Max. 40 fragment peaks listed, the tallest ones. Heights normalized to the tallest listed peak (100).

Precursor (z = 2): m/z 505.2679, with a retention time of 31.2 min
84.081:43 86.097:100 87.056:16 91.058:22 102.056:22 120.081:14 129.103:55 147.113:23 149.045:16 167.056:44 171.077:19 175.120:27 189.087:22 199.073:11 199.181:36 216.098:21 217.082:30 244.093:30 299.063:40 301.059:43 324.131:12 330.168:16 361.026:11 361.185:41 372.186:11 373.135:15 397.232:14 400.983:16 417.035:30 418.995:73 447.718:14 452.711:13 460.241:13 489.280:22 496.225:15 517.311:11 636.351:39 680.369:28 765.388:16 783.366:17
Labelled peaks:
* 147.113 = y1+
* 517.311 = y4+
* 680.369 = y5+
* 397.232 = y6++
* 217.082 = b2+
* 330.168 = b3+
* 129.103 = y1-H2O+
* 372.186 = y3-NH3+
* 199.073 = b2-H2O+
* 189.087 = a2+
* 84.081 = imm K-NH3
* 86.097 = imm L/I
* 87.056 = imm N
Peptide call: TDLYKQNK [very high]
Modifications: none | Chemical formula: C44H72N12O15 | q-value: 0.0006 | Measured neutral mass: 1008.521 Da | Stretches of unproven order: T1-D2, K5-N7
Probable co-eluting peptide: NEEFKGER [z=2] - y1+ 175.120, b2+ 244.093, y3+ 361.185, b3+ 373.135, y4+ 489.280, y5+ 636.351, y6+ 765.388

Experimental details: This sample is of Staphylococcus aureus origin. Recorded for this sample: material: cytoplasmic proteins; method: label-free nanoLC-MS/MS. The proteins underwent trypsin digestion.